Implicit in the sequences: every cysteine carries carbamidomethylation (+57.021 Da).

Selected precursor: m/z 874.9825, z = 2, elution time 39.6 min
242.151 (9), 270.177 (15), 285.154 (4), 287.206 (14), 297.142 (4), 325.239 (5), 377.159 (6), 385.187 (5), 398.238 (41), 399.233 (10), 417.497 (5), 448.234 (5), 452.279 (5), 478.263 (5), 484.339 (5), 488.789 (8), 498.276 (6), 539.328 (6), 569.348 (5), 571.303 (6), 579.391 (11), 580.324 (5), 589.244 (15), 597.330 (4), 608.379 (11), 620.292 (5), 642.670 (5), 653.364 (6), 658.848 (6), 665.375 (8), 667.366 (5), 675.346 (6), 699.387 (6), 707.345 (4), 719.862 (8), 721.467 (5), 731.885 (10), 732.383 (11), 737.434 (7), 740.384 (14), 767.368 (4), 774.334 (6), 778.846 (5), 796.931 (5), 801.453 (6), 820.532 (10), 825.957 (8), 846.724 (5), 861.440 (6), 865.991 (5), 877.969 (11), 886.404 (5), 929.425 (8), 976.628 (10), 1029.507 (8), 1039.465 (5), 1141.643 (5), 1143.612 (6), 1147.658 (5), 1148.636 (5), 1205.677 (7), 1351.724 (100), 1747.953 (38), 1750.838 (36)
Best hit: GVLQPILVRPSPDTAGE
Certainty: 0.99
Modified residues: none; Elemental formula: C77H129N21O25; Theoretical neutral mass: 1747.9468 Da; Explained intensity: 48%; Backbone bonds with an ion: 10 of 16; Source protein: Chromosome-partitioning protein ParB (parB, B8GW30); Position in protein: 79-95; Observed mass: 1747.950 Da
Ions assigned:
242.151 → int LQ
270.177 → b3
398.238 → b4
478.263 → b5-NH3
571.303 → y11++
589.244 → y6
608.379 → b6
667.366 → y13-H2O++
721.467 → b7
731.885 → y14-NH3++
732.383 → y14-NH3++ iso1
737.434 → b14++
740.384 → y14++
796.931 → y15++
801.453 → b16++
820.532 → b8
865.991 → p-H2O++
929.425 → y9
976.628 → b9
1351.724 → y13

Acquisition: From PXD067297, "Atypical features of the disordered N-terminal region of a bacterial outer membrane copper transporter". Sample origin: Caulobacter vibrioides NA1000. Experimental condition: strain: NA1000; medium: PYE. Protease for the digest: trypsin. MS/MS acquired on timsTOF Pro.